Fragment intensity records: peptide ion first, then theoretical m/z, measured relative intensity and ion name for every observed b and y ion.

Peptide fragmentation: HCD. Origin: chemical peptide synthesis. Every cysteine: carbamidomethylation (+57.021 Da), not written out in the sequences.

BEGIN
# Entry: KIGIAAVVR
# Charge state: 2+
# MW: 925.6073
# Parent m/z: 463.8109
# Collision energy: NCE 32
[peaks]
175.119   7 <y1>
242.186   6 <b2>
258.169   1 <y5^2>
274.187   1 <y2>
299.208   1 <b3>
314.711   1 <y6^2>
373.256   1 <y3>
399.763   1 <y8^2>
444.293   6 <y4>
483.329   1 <b5>
515.330   22 <y5>
554.366   1 <b6>
628.414   5 <y6>
653.434   1 <b7>
685.436   100 <y7>
752.503   1 <b8>
798.520   36 <y8>
END

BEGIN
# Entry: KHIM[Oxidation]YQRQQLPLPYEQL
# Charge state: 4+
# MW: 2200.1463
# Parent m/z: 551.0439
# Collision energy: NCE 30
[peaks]
132.102   27 <y1>
260.160   6 <y2>
266.161   2 <b2>
379.245   1 <b3>
389.203   1 <y3>
410.545   15 <b9^3>
448.240   25 <b10^3>
480.591   16 <b11^3>
487.255   1 <b7^2>
550.636   16 <b13^3>
552.266   2 <y4>
615.314   41 <b9^2>
649.319   12 <y5>
671.856   66 <b10^2>
690.691   1 <b16^3>
720.382   10 <b11^2>
762.403   2 <y6>
776.924   100 <b12^2>
817.403   1 <b6>
825.451   2 <b13^2>
859.456   3 <y7>
906.983   12 <b14^2>
971.504   3 <b15^2>
END

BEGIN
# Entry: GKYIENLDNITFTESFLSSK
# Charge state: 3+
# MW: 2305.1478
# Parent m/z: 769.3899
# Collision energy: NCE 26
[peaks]
147.113   21 <y1>
186.124   8 <b2>
234.145   9 <y2>
321.177   37 <y3>
434.261   10 <y4>
449.729   9 <y8^2>
462.271   8 <b4>
523.264   8 <y9^2>
580.801   22 <b10^2>
581.329   33 <y5>
631.325   28 <b11^2>
668.361   40 <y6>
704.859   8 <b12^2>
705.357   10 <b6>
797.404   51 <y7>
818.441   10 <b7>
898.452   100 <y8>
1045.520   97 <y9>
1047.510   79 <b9>
1080.528   10 <b19^2>
1146.568   95 <y10>
1160.595   28 <b10>
1261.642   9 <b11>
END

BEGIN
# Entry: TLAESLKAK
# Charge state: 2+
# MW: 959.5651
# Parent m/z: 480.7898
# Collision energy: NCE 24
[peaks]
147.113   7 <y1>
215.139   38 <b2>
218.150   3 <y2>
286.176   7 <b3>
346.245   2 <y3>
373.724   13 <y7^2>
415.219   1 <b4>
430.266   9 <y8^2>
459.329   1 <y4>
546.361   9 <y5>
675.404   15 <y6>
746.441   100 <y7>
814.467   1 <b8>
859.525   1 <y8>
END

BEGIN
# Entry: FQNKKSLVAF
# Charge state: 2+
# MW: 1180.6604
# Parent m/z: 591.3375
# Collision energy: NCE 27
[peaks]
166.086   35 <y1>
237.123   61 <y2>
276.134   64 <b2>
336.192   6 <y3>
367.203   2 <b6^2>
390.177   8 <b3>
423.745   9 <b7^2>
453.774   7 <y8^2>
473.279   70 <b8^2>
508.798   100 <b9^2>
517.803   35 <y9^2>
646.367   8 <b5>
664.403   12 <y6>
733.399   6 <b6>
792.498   11 <y7>
846.483   21 <b7>
906.541   48 <y8>
945.552   53 <b8>
1016.589   10 <b9>
1034.599   2 <y9>
END

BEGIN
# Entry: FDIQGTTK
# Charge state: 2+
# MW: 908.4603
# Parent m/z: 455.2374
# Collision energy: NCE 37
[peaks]
147.113   44 <y1>
248.160   67 <y2>
263.103   71 <b2>
267.648   1 <y5^2>
324.190   1 <y6^2>
349.208   32 <y3>
376.187   3 <b3>
406.230   100 <y4>
534.288   40 <y5>
647.372   45 <y6>
762.399   36 <y7>
END

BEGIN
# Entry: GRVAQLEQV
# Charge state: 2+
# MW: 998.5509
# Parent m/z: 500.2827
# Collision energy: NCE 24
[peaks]
118.086   10 <y1>
214.130   3 <b2>
246.145   31 <y2>
256.651   2 <b5^2>
313.193   12 <b6^2>
313.198   12 <b3>
375.187   5 <y3>
377.714   36 <b7^2>
384.235   8 <b4>
441.743   26 <b8^2>
488.271   3 <y4>
512.294   32 <b5>
616.330   2 <y5>
625.378   53 <b6>
687.367   1 <y6>
754.421   100 <b7>
786.436   1 <y7>
882.479   29 <b8>
END

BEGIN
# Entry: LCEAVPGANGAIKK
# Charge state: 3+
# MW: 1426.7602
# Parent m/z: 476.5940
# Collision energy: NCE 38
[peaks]
147.113   24 <y1>
274.122   58 <b2>
275.208   36 <y2>
351.219   1 <y7^2>
388.292   18 <y3>
403.165   33 <b3>
428.256   67 <y9^2>
459.329   6 <y4>
474.202   39 <b4>
516.350   26 <y5>
573.270   11 <b5>
630.393   25 <y6>
701.430   15 <y7>
758.452   54 <y8>
855.505   100 <y9>
954.573   4 <y10>
1025.610   2 <y11>
END

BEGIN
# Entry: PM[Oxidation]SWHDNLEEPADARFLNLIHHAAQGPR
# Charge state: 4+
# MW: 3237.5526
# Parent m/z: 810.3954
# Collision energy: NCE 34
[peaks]
175.119   10 <y1>
245.095   29 <b2>
272.172   2 <y2>
329.193   7 <y3>
332.127   18 <b3>
368.696   80 <y7^2>
385.650   5 <b6^2>
437.226   46 <y8^2>
442.671   18 <b7^2>
457.252   6 <y4>
493.768   2 <y9^2>
499.213   7 <b8^2>
518.207   5 <b4>
528.289   40 <y5>
563.735   10 <b9^2>
567.653   46 <y15^3>
599.326   100 <y6>
628.256   5 <b10^2>
655.266   6 <b5>
662.026   19 <y18^3>
705.040   5 <y19^3>
713.990   2 <b18^3>
736.385   88 <y7>
737.407   27 <y13^2>
748.054   5 <y20^3>
770.293   5 <b6>
815.458   2 <y14^2>
823.763   3 <y22^3>
850.976   39 <y15^2>
862.105   7 <y23^3>
873.444   49 <y8>
884.336   4 <b7>
907.792   20 <y24^3>
944.008   3 <y17^2>
986.528   5 <y9>
992.535   38 <y18^2>
997.420   4 <b8>
1057.056   11 <y19^2>
1070.481   13 <b18^2>
1099.612   3 <y10>
1121.577   12 <y20^2>
1126.462   4 <b9>
1127.023   7 <b19^2>
1178.120   5 <y21^2>
1183.565   8 <b20^2>
1235.141   8 <y22^2>
1255.505   5 <b10>
1292.654   8 <y23^2>
1538.622   2 <b13>
END

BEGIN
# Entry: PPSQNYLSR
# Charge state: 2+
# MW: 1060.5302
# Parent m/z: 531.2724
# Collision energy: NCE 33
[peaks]
175.119   10 <y1>
195.113   5 <b2>
262.151   6 <y2>
282.145   2 <b3>
375.235   8 <y3>
410.203   2 <b4>
482.746   92 <y8^2>
524.246   2 <b5>
538.298   12 <y4>
652.341   21 <y5>
687.310   4 <b6>
780.400   23 <y6>
800.394   6 <b7>
867.432   70 <y7>
887.426   2 <b8>
964.485   100 <y8>
END